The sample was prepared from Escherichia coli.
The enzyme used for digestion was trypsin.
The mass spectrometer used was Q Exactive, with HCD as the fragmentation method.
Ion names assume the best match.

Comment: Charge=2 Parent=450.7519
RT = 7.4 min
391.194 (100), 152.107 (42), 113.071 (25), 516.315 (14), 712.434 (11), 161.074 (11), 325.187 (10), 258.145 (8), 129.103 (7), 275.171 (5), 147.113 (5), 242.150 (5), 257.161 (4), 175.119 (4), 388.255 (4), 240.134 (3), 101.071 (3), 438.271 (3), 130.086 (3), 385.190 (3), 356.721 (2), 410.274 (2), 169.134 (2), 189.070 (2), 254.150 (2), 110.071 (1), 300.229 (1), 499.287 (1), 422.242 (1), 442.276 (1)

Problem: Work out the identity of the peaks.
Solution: y5 516.315; y6 712.434; a2 161.074; int(K(cr)GA) 325.187; y2-17 258.145; y1-18 129.103; y2 275.171; y1 147.113; int(GAI) 242.150; y2-18 257.161; y3 388.255; immonium Q 101.071; int(K(cr)GAI) 438.271; y1-17 130.086; b3 385.190; y6^2 356.721; b2 189.070; y5-17 499.287; y7^2 422.242

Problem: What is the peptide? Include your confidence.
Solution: GMK(cr)GAIQK (very high)

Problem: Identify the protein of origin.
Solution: Cysteine synthase A (cysK, P0ABK6), residues 119 to 126.